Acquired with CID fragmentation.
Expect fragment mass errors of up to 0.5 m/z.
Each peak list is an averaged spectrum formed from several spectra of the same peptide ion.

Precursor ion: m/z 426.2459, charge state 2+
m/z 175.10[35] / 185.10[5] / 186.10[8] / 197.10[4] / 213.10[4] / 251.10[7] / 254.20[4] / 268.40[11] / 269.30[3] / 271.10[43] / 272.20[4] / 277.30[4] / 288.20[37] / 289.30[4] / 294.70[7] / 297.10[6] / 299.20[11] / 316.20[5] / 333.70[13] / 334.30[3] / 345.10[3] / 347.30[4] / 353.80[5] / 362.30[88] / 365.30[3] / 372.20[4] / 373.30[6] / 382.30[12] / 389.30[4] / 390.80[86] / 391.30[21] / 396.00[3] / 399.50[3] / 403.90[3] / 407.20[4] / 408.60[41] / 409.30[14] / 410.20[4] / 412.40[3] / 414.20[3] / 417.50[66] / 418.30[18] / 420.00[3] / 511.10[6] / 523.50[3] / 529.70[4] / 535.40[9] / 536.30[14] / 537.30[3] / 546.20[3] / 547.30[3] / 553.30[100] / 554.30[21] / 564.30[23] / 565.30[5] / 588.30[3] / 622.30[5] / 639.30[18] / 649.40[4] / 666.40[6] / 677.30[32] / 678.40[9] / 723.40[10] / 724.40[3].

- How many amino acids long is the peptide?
  8 residues.

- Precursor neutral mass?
  Computed: 850.477 Da. Method: (m/z − 1.00728) × 2.

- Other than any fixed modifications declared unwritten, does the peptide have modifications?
  None to report.

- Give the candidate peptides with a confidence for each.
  {"AGGLQHLR": "high"}

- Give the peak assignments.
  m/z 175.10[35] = y1 / 185.10[5] = ? / 186.10[8] = b3 / 197.10[4] = ? / 213.10[4] = ? / 251.10[7] = ? / 254.20[4] = ? / 268.40[11] = ? / 269.30[3] = ? / 271.10[43] = ? / 272.20[4] = ? / 277.30[4] = ? / 288.20[37] = y2 / 289.30[4] = ? / 294.70[7] = ? / 297.10[6] = ? / 299.20[11] = b4 / 316.20[5] = ? / 333.70[13] = y5^2 / 334.30[3] = ? / 345.10[3] = ? / 347.30[4] = ? / 353.80[5] = ? / 362.30[88] = y6^2 / 365.30[3] = ? / 372.20[4] = ? / 373.30[6] = ? / 382.30[12] = ? / 389.30[4] = ? / 390.80[86] = y7^2 / 391.30[21] = ? / 396.00[3] = ? / 399.50[3] = ? / 403.90[3] = ? / 407.20[4] = y3-H2O / 408.60[41] = ? / 409.30[14] = b5-H2O / 410.20[4] = ? / 412.40[3] = ? / 414.20[3] = ? / 417.50[66] = precursor-H2O^2 / 418.30[18] = ? / 420.00[3] = ? / 511.10[6] = ? / 523.50[3] = ? / 529.70[4] = ? / 535.40[9] = ? / 536.30[14] = y4-NH3 or a6 / 537.30[3] = ? / 546.20[3] = b6-H2O / 547.30[3] = ? / 553.30[100] = y4 / 554.30[21] = y4 M+1 / 564.30[23] = b6 / 565.30[5] = b6 M+1 / 588.30[3] = ? / 622.30[5] = ? / 639.30[18] = ? / 649.40[4] = ? / 666.40[6] = y5 / 677.30[32] = b7 / 678.40[9] = b7 M+1 / 723.40[10] = y6 / 724.40[3] = y6 M+1.

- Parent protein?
  Large ribosomal subunit protein uL15A (rpl2802, P36585), residues 35 to 42; number of other genes with the same peptide: 1.

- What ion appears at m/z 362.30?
  m/z 362.30 = y6^2; the last 6 residues (GLQHLR), charge 2+.